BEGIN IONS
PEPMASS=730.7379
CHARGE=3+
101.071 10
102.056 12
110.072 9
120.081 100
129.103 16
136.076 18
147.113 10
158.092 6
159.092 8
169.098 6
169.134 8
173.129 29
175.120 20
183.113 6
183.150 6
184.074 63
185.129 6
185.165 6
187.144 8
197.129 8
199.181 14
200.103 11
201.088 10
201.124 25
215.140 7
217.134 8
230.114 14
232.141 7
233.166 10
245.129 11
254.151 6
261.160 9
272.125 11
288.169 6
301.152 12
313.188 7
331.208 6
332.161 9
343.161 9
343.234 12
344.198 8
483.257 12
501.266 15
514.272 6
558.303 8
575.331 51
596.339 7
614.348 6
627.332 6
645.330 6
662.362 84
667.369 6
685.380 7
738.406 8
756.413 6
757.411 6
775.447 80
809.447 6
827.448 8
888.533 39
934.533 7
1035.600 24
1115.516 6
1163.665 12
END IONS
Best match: SLTQAIAAAEAGAFLISPFVGR, probability 99%
Mods: none
Molecular formula: C100H160N26O29
Theoretical neutral mass: 2189.1845 Da
Error: +3.4 ppm
Cleavages seen: 13 of 21
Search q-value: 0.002
Observed mass: 2189.192 Da
Assignments: 175.120 y1; 232.141 y2; 331.208 y3; 575.331 y5; 288.169 y5^2; 662.362 y6; 775.447 y7; 888.533 y8; 1035.600 y9; 1163.665 y11; 201.124 b2; 501.266 b5; 614.348 b6; 685.380 b7; 158.092 y1-NH3; 558.303 y5-NH3; 645.330 y6-NH3; 183.113 b2-H2O; 483.257 b5-H2O; 596.339 b6-H2O; 667.369 b7-H2O; 738.406 b8-H2O; 809.447 b9-H2O; 173.129 a2; 185.129 AI internal; 187.144 LT-CO internal; 197.129 LT-H2O internal; 200.103 QA internal; 201.088 AE internal; 215.140 LT internal; 217.134 PF-CO internal; 230.114 TQ internal; 233.166 FL-CO internal; 245.129 PF internal; 261.160 FL internal; 272.125 AAE internal; 301.152 TQA internal; 313.188 QAI internal; 332.161 SPF internal; 343.161 AAAE internal; 344.198 PFV internal; 101.071 Imm-Q; 102.056 Imm-E; 120.081 Imm-F

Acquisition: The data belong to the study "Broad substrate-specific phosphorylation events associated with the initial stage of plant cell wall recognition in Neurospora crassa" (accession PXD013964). The origin of the sample is Neurospora crassa. Sample details: strain: FGSC 2489; genotype: wild type; medium: Vogel's salts, pre-grown on 2% sucrose; treatment: D-galacturonic acid + L-rhamnose; dose: 1 mM each; time: 2 minute. The proteins underwent trypsin digestion. Instrument: Q Exactive.